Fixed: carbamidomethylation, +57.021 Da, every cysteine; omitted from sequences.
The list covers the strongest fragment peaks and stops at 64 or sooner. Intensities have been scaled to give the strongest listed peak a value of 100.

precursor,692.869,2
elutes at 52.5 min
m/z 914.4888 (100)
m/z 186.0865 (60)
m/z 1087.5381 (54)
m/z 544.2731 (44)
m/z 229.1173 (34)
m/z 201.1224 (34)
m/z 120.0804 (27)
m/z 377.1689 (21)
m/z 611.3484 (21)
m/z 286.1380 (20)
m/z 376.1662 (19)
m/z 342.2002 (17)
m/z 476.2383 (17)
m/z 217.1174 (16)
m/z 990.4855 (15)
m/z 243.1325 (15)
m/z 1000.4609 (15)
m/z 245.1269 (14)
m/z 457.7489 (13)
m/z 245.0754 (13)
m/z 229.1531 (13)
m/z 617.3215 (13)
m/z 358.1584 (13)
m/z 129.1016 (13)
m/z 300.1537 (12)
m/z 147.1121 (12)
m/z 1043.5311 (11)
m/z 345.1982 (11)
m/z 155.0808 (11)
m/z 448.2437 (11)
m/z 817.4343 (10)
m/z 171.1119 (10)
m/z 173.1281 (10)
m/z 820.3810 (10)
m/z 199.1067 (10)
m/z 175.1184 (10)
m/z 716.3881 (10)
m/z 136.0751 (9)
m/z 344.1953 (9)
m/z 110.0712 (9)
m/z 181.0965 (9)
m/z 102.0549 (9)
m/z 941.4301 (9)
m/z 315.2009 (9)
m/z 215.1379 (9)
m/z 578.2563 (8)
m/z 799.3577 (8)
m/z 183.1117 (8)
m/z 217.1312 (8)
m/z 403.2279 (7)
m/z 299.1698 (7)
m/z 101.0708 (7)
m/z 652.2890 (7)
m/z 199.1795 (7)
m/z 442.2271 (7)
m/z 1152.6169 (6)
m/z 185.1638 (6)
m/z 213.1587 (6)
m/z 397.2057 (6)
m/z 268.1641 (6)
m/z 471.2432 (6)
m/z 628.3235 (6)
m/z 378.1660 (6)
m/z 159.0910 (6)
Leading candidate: IDLEPTVVDEVR (0.99)
Modified residues: none
Molecular formula: C60H101N15O22
Monoisotopic mass: 1383.7246 Da
Explained intensity: 30%
Bond coverage: 8 of 11
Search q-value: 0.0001
Observed mass: 1383.723 Da
Peaks accounted for:
mz,ion
175.1184,y1
403.2279,y3
617.3215,y5
716.3881,y6
817.4343,y7
914.4888,y8
457.7489,y8^2+
1043.5311,y9
229.1173,b2
342.2002,b3
471.2432,b4
201.1224,a2
358.1584,int(DLE)
102.0549,imm E

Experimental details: The specimen is from Actinia fragacea. Conditions of this sample: extract: SDT buffer protein extract, trypsin digest. Proteins were cut into peptides with trypsin. Which instrument and fragmentation? Q Exactive HF and HCD.